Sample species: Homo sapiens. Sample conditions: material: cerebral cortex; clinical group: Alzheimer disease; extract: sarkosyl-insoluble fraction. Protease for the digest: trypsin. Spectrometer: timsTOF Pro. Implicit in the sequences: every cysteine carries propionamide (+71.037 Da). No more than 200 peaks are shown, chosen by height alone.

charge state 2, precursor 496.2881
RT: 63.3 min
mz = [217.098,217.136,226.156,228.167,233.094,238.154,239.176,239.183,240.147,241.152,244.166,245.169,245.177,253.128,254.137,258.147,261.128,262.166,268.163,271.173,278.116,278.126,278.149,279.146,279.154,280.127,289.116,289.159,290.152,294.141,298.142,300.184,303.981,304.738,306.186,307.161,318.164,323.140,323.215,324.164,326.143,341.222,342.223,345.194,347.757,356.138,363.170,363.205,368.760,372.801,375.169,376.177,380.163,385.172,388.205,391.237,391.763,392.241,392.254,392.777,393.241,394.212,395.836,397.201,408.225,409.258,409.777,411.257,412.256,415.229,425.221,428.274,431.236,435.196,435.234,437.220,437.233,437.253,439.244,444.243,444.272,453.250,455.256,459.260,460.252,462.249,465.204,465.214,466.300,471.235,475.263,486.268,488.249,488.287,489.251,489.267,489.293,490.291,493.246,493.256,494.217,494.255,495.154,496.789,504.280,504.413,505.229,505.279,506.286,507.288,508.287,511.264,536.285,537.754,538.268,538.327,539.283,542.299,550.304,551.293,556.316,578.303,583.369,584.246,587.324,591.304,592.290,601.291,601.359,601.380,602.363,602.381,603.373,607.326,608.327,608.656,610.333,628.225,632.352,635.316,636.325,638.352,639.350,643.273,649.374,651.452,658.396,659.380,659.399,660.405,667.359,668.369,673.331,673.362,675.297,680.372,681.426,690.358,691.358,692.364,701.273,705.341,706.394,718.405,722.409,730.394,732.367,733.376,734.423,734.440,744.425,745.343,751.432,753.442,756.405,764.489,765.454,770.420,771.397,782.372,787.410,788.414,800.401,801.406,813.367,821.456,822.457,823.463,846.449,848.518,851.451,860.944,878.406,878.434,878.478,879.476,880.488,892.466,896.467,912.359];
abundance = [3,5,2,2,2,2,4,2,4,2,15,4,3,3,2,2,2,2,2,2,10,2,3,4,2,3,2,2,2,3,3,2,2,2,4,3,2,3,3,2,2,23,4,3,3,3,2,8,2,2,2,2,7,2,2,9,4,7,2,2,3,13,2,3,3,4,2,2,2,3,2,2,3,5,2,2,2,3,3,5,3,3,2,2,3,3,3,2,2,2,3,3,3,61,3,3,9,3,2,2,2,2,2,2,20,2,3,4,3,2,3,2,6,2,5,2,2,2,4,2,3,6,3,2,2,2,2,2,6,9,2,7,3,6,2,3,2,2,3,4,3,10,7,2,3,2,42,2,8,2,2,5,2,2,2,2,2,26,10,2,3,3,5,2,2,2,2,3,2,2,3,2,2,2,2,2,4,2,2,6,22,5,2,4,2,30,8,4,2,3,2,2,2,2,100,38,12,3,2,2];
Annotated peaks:
* 878.478 = y8
* 488.287 = y4
* 658.396 = y6
* 879.476 = y8 13C
* 821.456 = y7
* 504.280 = b5
* 244.166 = y2
* 278.116 = GYG internal
* 489.293 = y4 13C
* 391.237 = y3
* 601.380 = y5
* 822.457 = y7 13C
* 659.399 = y6 13C
* 602.381 = y5 13C
* 245.169 = y2 13C
* 306.186 = a3
* 823.463 = y7 13C2
* 505.279 = b5 13C
* 486.268 = b5-H2O
* 431.236 = y8-NH3 2+
* 506.286 = b5 13C2
* 226.156 = y2-H2O
* 660.405 = y6 13C2
* 730.394 = b7-H2O
Peptide call: IGYGLPFPK 0.99
PTMs: none
Elemental formula: C50H74N10O11
Mass error: +7.9 ppm
Matched intensity: 41%
Backbone bonds with an ion: 7 of 8
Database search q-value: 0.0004
Source protein: DnaJ homolog subfamily B member 4 (DNAJB4, Q9UDY4)